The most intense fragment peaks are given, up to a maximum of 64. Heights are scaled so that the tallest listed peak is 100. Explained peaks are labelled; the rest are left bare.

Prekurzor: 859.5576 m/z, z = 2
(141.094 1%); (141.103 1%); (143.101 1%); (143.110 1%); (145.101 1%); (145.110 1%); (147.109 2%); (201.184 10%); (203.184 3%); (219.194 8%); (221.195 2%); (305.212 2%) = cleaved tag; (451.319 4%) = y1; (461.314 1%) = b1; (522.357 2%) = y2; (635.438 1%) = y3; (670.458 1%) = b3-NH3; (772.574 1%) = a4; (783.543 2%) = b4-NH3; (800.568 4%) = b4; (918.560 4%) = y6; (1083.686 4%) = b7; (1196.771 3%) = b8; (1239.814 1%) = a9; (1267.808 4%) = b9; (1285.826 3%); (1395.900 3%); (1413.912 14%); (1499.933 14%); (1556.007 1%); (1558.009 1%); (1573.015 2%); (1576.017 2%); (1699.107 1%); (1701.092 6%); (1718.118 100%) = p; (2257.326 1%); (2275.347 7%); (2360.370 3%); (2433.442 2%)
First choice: [+304.2054]-RLLLPGELAK[+304.2054] [0.90]
Formula: C65[13C]14H140N20[15N]2O19
Mass error: -4.0 ppm
Matched intensity: 59%
Bond coverage: 5 of 9
Neutral mass: 1717.101 Da
Order taken from the database: P5-E7

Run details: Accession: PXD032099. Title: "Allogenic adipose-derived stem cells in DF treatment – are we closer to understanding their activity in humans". Sample from Homo sapiens. Conditions of this sample: material: wound scraping; clinical group: neuropathic diabetic foot ulcer. enzyme=trypsin. MS used: Q Exactive. These are deconvoluted peaks, so an ion of higher charge, the precursor included, can appear at its 1+ m/z.